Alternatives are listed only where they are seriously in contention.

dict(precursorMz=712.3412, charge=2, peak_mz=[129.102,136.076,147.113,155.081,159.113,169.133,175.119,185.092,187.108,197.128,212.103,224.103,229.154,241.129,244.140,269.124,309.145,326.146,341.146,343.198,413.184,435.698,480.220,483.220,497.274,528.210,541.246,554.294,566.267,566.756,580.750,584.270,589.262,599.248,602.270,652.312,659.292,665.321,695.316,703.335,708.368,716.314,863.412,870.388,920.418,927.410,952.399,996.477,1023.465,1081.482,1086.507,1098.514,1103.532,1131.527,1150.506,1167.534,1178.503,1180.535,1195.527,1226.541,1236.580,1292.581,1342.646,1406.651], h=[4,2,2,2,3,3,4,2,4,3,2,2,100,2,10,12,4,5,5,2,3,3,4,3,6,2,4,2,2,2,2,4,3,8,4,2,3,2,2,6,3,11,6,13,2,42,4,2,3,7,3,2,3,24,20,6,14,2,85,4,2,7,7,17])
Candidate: RSPGGM[+15.9949]GGPGGPGNPL
Match confidence: low, 55%
Lower-ranked matches: RSP[+15.9949]GGMGGPGGPGNPL - low, 45%
The doubt is over which residue is modified.
Annotation (first sequence):
229.154,y2
343.198,y3
497.274,y5
554.294,y6
708.368,y8
1180.535,y14
244.140,b2
602.270,b6
659.292,b7
716.314,b8
870.388,b10
435.698,b10^2
927.410,b11
1081.482,b13
541.246,b13^2
1195.527,b14
1292.581,b15
652.312,b8-CH4SO
863.412,b11-CH4SO
1131.527,b14-CH4SO
1178.503,b14-NH3
589.262,b14-H2O^2
1167.534,a14
703.335,prec-H2O^2
155.081,int PG
185.092,int SP
212.103,int NP
269.124,int PGN
326.146,int GPGN
480.220,int PGGPGN

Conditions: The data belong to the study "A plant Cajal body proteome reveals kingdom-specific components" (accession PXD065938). The sample was prepared from Nicotiana benthamiana. The sample: material: leaf nuclear fractions and isolated Cajal bodies; extract: fluorescence-activated sorted nuclei and particles, crosslink reversed; method: label-free, Orbitrap Exploris 480, top20 HCD; pooled peak list. The digestion used trypsin. The peak lists were processed by MaxQuant, which moves fragments of known charge to their 1+ m/z.